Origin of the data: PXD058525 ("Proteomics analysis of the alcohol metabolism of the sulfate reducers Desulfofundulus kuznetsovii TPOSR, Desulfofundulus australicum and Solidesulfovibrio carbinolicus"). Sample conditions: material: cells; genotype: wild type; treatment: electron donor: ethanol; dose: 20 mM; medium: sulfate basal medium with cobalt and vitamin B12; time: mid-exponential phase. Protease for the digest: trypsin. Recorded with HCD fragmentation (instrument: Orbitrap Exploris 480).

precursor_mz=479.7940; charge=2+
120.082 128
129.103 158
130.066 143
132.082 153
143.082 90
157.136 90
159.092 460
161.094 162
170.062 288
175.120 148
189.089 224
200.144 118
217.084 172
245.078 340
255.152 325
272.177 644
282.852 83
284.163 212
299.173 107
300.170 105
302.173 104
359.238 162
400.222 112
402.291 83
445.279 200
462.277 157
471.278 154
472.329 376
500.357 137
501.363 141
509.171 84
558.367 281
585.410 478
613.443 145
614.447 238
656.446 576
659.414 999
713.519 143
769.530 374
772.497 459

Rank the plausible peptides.
WLTLGQIK
Reliability: very strong, 98%

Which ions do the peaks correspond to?
659.414 y6, 272.177 a2, 159.092 imm. W, 772.497 y7, 558.367 y5, 445.279 y4, 129.103 y1-H2O, 471.278 precursor-NH3^2, 400.222 TLGQ internal, 299.173 LGQ internal, 300.170 b2
Probably mixed in: STLALILAR (2+, m/z 479.31): 175.120 y1, 189.089 b2, 302.173 b3, 472.329 y4, 585.410 y5, 656.446 y6, 769.530 y7